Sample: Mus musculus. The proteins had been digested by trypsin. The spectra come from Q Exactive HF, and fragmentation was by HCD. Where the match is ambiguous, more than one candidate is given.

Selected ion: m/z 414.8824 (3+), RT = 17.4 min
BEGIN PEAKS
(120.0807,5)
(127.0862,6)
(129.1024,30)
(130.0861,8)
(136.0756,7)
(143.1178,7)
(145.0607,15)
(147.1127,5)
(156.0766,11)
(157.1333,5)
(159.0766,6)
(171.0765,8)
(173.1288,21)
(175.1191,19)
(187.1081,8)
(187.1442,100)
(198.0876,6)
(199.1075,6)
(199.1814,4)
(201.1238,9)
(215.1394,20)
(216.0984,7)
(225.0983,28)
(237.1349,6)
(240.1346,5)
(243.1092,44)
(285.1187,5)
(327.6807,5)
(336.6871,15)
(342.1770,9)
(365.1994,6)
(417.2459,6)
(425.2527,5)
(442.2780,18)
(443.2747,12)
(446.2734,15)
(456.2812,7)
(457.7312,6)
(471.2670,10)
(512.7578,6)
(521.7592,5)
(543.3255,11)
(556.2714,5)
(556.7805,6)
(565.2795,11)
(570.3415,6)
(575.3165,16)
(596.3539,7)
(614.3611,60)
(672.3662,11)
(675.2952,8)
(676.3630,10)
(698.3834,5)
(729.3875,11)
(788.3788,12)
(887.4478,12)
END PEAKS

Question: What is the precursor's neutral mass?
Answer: The neutral mass is 1241.625 Da, from (m/z − 1.00728) × 3.

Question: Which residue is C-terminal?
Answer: Serine, i.e. S.

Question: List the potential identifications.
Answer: ISGASEKDIVHS
Confidence in the match: confident

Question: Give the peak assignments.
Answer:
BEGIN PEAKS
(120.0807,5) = none
(127.0862,6) = none
(129.1024,30) = none
(130.0861,8) = none
(136.0756,7) = none
(143.1178,7) = none
(145.0607,15) = none
(147.1127,5) = none
(156.0766,11) = none
(157.1333,5) = none
(159.0766,6) = none
(171.0765,8) = none
(173.1288,21) = a2
(175.1191,19) = none
(187.1081,8) = none
(187.1442,100) = none
(198.0876,6) = int(SGA-H2O)
(199.1075,6) = none
(199.1814,4) = none
(201.1238,9) = b2
(215.1394,20) = none
(216.0984,7) = int(SGA)
(225.0983,28) = y2-H2O
(237.1349,6) = none
(240.1346,5) = b3-H2O
(243.1092,44) = y2
(285.1187,5) = none
(327.6807,5) = none
(336.6871,15) = none
(342.1770,9) = y3
(365.1994,6) = none
(417.2459,6) = none
(425.2527,5) = none
(442.2780,18) = none
(443.2747,12) = none
(446.2734,15) = none
(456.2812,7) = int(KDIV)
(457.7312,6) = y8 2+
(471.2670,10) = none
(512.7578,6) = y10-H2O 2+
(521.7592,5) = y10 2+
(543.3255,11) = none
(556.2714,5) = y11-H2O 2+
(556.7805,6) = none
(565.2795,11) = y11 2+
(570.3415,6) = none
(575.3165,16) = none
(596.3539,7) = none
(614.3611,60) = none
(672.3662,11) = none
(675.2952,8) = none
(676.3630,10) = none
(698.3834,5) = y6
(729.3875,11) = none
(788.3788,12) = b8
(887.4478,12) = none
END PEAKS

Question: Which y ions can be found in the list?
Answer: y2, y3, y6, y8, y10 and y11.

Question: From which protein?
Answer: Glutamate dehydrogenase 1, mitochondrial (Glud1, P26443), residues 497 to 508.